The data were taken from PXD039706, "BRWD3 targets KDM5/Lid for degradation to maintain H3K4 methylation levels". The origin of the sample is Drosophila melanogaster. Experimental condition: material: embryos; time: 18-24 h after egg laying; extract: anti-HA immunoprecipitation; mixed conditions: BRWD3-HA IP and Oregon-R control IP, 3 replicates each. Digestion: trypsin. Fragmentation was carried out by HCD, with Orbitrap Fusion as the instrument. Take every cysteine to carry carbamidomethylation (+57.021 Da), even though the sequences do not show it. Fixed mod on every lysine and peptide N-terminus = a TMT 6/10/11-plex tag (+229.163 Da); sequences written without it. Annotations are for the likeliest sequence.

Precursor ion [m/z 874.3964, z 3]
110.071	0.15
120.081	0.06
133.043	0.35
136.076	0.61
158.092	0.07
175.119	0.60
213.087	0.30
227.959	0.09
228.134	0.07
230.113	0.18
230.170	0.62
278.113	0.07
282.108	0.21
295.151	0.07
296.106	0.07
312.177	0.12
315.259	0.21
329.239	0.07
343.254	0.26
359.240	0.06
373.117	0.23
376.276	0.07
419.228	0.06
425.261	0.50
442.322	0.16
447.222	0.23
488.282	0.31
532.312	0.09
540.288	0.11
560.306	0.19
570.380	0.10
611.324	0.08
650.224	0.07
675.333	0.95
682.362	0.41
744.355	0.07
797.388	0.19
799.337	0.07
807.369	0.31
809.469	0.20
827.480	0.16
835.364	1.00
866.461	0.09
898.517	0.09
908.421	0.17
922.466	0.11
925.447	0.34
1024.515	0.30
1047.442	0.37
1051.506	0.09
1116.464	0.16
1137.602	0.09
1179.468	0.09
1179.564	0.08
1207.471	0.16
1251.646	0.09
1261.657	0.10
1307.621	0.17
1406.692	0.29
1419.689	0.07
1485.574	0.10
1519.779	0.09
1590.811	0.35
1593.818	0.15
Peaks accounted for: H immonium (110.07), C(cam) immonium (133.04), Y immonium (136.08), y1-NH3 (158.09), y1 (175.12), int(PD) (213.09), int(NL) (228.13), whole tag (230.17), int(YN) (278.11), y2-NH3 (295.15), y2 (312.18), int(DCP) (373.12), a2 (419.23), y3 (425.26), b2 (447.22), a3 (532.31), y4 (540.29), b3 (560.31), y5 (611.32), int(PDCYN) (650.22), b4 (675.33), y6 (682.36), y7 (797.39), a5 (807.37), b5 (835.36), y8-NH3 (908.42), y8 (925.45), y9 (1024.52), b7 (1047.44), y10 (1137.60), b8 (1207.47), y11 (1251.65)
Sequence: GCIDCPDCYNLVQDAADLHR (0.99)
Modifications: only the fixed ones
Calculated monoisotopic mass: 2620.1671 Da
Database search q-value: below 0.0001
Protein: Laminin subunit gamma-1 (LanB2, P15215)
Position in protein: 1046-1065
Species: Drosophila melanogaster
Observed mass: 2620.167 Da
Order not shown by the fragments: G1-C2, P6-D7